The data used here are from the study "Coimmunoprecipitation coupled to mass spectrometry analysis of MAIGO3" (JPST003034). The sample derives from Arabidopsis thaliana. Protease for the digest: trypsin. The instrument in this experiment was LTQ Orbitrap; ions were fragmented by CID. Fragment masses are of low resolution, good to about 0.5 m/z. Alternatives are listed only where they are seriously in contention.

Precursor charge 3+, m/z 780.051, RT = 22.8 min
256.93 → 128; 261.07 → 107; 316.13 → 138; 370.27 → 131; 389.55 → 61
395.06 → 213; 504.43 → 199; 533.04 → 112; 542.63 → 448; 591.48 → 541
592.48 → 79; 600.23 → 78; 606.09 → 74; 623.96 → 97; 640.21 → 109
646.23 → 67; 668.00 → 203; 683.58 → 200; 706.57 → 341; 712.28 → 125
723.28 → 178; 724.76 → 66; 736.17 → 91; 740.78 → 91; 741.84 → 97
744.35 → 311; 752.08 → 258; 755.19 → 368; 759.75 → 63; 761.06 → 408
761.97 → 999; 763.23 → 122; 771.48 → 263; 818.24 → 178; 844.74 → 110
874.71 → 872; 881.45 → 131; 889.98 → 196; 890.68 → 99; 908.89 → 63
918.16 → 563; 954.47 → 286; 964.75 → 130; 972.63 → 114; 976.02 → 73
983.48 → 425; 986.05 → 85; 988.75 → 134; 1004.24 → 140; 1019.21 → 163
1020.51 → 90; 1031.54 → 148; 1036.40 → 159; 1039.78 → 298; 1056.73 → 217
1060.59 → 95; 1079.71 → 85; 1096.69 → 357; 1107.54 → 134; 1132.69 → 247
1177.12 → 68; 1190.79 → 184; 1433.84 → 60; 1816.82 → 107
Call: EMLGEGELISFQVSNLSDELK (confident, 99%)
Modifications: none
Formula: C101H164N24O37S
Calculated mass: 2337.1410 Da
Matched intensity: 44%
Cleavages seen: 14 of 20
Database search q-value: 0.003
Neutral mass: 2337.131 Da
Annotation:
256.93 → 128 none; 261.07 → 107 b2; 316.13 → 138 none; 370.27 → 131 none; 389.55 → 61 y3
395.06 → 213 none; 504.43 → 199 y4; 533.04 → 112 none; 542.63 → 448 none; 591.48 → 541 y5
592.48 → 79 y5+i; 600.23 → 78 none; 606.09 → 74 none; 623.96 → 97 none; 640.21 → 109 none
646.23 → 67 none; 668.00 → 203 b12(2+); 683.58 → 200 none; 706.57 → 341 none; 712.28 → 125 none
723.28 → 178 none; 724.76 → 66 none; 736.17 → 91 none; 740.78 → 91 y13(2+); 741.84 → 97 none
744.35 → 311 none; 752.08 → 258 b14-18(2+); 755.19 → 368 none; 759.75 → 63 none; 761.06 → 408 b14(2+)
761.97 → 999 none; 763.23 → 122 none; 771.48 → 263 none; 818.24 → 178 b15(2+); 844.74 → 110 none
874.71 → 872 b16(2+); 881.45 → 131 none; 889.98 → 196 y16(2+); 890.68 → 99 none; 908.89 → 63 b17-18(2+)
918.16 → 563 b17(2+); 954.47 → 286 b9-18 or y17(2+); 964.75 → 130 none; 972.63 → 114 b9; 976.02 → 73 none
983.48 → 425 y18(2+); 986.05 → 85 none; 988.75 → 134 none; 1004.24 → 140 none; 1019.21 → 163 none
1020.51 → 90 none; 1031.54 → 148 none; 1036.40 → 159 none; 1039.78 → 298 y19(2+); 1056.73 → 217 none
1060.59 → 95 none; 1079.71 → 85 none; 1096.69 → 357 b20(2+); 1107.54 → 134 none; 1132.69 → 247 y10
1177.12 → 68 none; 1190.79 → 184 none; 1433.84 → 60 b13; 1816.82 → 107 none